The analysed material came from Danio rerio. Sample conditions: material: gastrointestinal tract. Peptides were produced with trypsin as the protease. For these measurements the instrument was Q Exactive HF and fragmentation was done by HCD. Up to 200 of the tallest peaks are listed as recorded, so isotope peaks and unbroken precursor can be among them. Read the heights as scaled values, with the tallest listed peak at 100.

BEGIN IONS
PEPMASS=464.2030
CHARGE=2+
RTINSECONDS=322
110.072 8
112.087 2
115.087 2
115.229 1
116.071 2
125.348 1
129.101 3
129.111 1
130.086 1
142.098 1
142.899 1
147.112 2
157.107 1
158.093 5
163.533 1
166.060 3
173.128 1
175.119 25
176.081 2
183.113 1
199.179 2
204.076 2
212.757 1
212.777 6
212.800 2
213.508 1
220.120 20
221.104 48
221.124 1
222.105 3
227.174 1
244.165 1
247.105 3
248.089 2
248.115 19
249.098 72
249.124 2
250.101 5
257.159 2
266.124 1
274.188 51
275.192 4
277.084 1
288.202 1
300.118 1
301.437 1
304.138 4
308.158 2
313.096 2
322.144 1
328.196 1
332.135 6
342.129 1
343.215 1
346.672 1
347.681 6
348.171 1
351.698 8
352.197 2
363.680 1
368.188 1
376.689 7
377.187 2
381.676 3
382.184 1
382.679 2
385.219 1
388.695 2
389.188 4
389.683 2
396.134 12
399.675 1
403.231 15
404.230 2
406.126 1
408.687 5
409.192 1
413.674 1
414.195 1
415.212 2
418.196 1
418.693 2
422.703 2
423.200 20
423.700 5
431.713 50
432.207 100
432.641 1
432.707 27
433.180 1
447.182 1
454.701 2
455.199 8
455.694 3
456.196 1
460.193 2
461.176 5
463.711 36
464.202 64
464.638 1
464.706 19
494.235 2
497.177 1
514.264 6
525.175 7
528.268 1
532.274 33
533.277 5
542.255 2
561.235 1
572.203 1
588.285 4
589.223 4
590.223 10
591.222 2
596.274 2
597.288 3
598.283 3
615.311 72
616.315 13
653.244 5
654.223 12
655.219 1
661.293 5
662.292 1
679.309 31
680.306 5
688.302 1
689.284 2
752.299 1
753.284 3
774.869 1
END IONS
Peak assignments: imm(H) 110.072 | imm(R-17) 112.087 | y1-18 157.107 | y1-17 158.093 | y1 175.119 | a2 221.104 | a2 iso1 222.105 | b2 249.098 | b2 iso1 250.101 | y2-17 257.159 | y2 274.188 | y2 iso1 275.192 | int M[+15.9949]E 277.084 | b3-64 332.135 | y6-64^2+ 376.689 | y6-64^2+ iso1 377.187 | y3-18 385.219 | b3 396.134 | y3 403.231 | y3 iso1 404.230 | int M[+15.9949]EE 406.126 | y6^2+ 408.687 | y6^2+ iso1 409.192 | precursor-64^2+ 432.207 | precursor-64^2+ iso1 432.707 | precursor-18^2+ 455.199 | precursor-17^2+ 455.694 | precursor-17^2+ iso1 456.196 | b4-64 461.176 | precursor^2+ 464.202 | precursor^2+ iso1 464.706 | y4-18 514.264 | b4 525.175 | y4 532.274 | y4 iso1 533.277 | b5-64 590.223 | b5-64 iso1 591.222 | y5-64 615.311 | y5-64 iso1 616.315 | b5 654.223 | y5-18 661.293 | y5-18 iso1 662.292 | y5 679.309 | b6 753.284
Peptide call: [-17.0265]-QHM[+15.9949]EEVR
Confidence: very high, 99%
Chemical formula: C37H58N12O14S | Monoisotopic mass: 926.3916 Da | Bond coverage: 6 of 6 | Protein match: Apolipoprotein A-Ib (apoa1b, A0A0R4IKF0) | Position in protein: 148-154 | Observed mass: 926.391 Da